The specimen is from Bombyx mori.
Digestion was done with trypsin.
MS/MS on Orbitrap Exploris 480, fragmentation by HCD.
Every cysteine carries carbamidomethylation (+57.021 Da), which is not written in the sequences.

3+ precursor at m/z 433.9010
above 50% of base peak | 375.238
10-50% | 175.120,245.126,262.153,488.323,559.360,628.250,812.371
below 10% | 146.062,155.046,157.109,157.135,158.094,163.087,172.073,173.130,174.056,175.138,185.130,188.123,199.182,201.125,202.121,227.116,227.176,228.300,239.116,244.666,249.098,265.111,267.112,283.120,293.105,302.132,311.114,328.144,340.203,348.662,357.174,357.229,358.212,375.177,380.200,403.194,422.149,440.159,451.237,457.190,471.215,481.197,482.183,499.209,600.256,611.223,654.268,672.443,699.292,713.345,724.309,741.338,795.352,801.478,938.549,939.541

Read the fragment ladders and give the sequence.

Precursor m/z 433.9010, charge 3+, neutral mass 1298.681 Da.

Beginning at water plus a proton (19.018), read the y ions from the C-terminus:
y1 175.120: +156.102 = R
y2 262.153: +87.033 = S
y3 375.238: +113.085 = L/I
y4 488.323: +113.085 = L/I
y5 559.360: +71.037 = A
y6 672.443: +113.083 = L/I
y8 938.549: +266.106 = maybe E + H; order not shown
What is left from the last y ion to MH+: 361.14 = a stretch of undetermined residues

b series, read from the N-terminus, starting from a proton (1.007):
b2 172.073: +171.066 = maybe G + N; order not shown
b 499.209: +327.136 = a stretch of undetermined residues
b 628.250: +129.041 = E
b 741.338: +113.088 = L/I
b 812.371: +71.033 = A

b 172.073 plus y 938.549 differs from the neutral mass plus two protons by 190.07 = W(+3.99)
b 499.209 plus y 938.549 differs from the neutral mass plus two protons by 137.06 = H

The steps fix [gap 171.066]W[Trp->Kynurenin]HELALLSR, where a mass stands for residues that they leave open. Leu and Ile weigh the same, so both are written L.

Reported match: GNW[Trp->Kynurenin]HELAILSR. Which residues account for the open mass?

- GN: calculated 171.064, observed 171.066
Calculated mass 1298.673 Da; observed 1298.681 Da.

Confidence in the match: very likely, 90%
Ions assigned:
ion	m/z
b2-NH3	155.046
y1-H2O	157.109
int(LA-CO)	157.135
y1-NH3	158.094
b2	172.073
int(LS-CO)	173.130
y1	175.120
int(LA)	185.130
y3++	188.123
int(IL-CO)	199.182
int(LS)	201.125
int(IL)	227.176
int(HE-CO)	239.116
y4++	244.666
y2-NH3	245.126
int(HE-H2O)	249.098
y2	262.153
int(HE)	267.112
int(W[Trp->Kynurenin]H)	328.144
y3-H2O	357.229
y3-NH3	358.212
y3	375.238
a4	471.215
b4-H2O	481.197
b4-NH3	482.183
y4	488.323
b4	499.209
y5	559.360
a5	600.256
b5-NH3	611.223
b5	628.250
y6	672.443
a6	713.345
b6-NH3	724.309
b6	741.338
b7-NH3	795.352
b7	812.371
y8	938.549